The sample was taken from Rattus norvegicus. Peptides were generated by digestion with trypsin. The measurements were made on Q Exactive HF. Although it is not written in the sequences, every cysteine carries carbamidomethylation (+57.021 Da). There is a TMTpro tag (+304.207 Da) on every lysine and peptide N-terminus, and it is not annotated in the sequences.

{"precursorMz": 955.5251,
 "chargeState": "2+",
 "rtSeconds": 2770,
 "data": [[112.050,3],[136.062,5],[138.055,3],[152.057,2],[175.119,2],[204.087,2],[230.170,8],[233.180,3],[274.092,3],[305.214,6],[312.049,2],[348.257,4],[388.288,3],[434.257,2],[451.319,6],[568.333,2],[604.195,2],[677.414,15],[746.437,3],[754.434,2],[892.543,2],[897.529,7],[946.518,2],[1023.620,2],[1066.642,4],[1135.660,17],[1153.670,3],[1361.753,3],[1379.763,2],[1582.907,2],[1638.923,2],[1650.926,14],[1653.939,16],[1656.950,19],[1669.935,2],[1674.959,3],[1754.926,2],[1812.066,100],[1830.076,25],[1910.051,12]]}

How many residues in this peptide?
8 residues in total.

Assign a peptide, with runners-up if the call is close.
EEAKS[Phospho]PEK 99%

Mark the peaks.
451.319 y1+ | 677.414 y3+ | 434.257 b1+ | 1066.642 b4+ | 746.437 y4-H3PO4+ | 1135.660 b5-H3PO4+ | 568.333 b5-H3PO4++ | 1361.753 b7-H3PO4+ | 946.518 precursor-H2O++ | 1910.051 precursor+ | 305.214 intact tag

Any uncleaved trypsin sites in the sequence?
Uncut after K4; total 1.

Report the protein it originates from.
Neurofilament heavy polypeptide (Nefh, P16884), residues 812 to 819.

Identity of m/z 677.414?
m/z 677.414 is labelled y3+, which refers to the last 3 residues (PEK), charge 1+.